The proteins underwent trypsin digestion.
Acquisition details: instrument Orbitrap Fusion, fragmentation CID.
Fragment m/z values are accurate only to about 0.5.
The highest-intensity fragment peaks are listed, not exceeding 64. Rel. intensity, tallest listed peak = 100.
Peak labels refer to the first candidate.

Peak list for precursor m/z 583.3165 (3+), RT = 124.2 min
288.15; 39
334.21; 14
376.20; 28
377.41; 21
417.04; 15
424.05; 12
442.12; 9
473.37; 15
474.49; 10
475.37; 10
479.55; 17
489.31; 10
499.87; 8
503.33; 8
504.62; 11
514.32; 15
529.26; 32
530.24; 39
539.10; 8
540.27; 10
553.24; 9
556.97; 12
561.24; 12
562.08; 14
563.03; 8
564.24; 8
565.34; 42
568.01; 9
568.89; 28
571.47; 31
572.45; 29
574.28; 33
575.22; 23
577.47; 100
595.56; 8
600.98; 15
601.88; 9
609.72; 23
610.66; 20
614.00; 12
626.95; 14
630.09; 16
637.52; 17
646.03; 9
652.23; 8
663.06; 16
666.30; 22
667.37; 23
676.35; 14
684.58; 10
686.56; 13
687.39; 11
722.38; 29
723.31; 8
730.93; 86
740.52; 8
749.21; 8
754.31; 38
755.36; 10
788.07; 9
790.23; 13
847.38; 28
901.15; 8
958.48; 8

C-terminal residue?
Arginine, symbol R.

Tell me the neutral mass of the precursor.
The expression (m/z − 1.00728) × 3 evaluates to 1746.928 Da.

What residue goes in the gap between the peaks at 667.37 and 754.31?
That is a gap of 86.94, so it matches serine (S) (residue mass 87.03).

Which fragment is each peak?
mz,ion
288.15,y2
529.26,b3
530.24,y4
577.47,parent-H2O³⁺
609.72,b9²⁺
666.30,b10²⁺
667.37,y5
676.35,b4
730.93,b11²⁺
754.31,y6
755.36,y6+i
847.38,b6
958.48,y8

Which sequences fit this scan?
[+229.1629]-LADFNGFSHLELR
Confidence: 99%

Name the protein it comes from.
Agrin (AGRN, O00468), residues 1637 to 1649.

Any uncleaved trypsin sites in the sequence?
The peptide contains none.

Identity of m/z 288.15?
The signal at m/z 288.15 is annotated y2: the last 2 residues (LR), charge 1+.

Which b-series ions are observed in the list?
b3, b4, b6, b9, b10 and b11.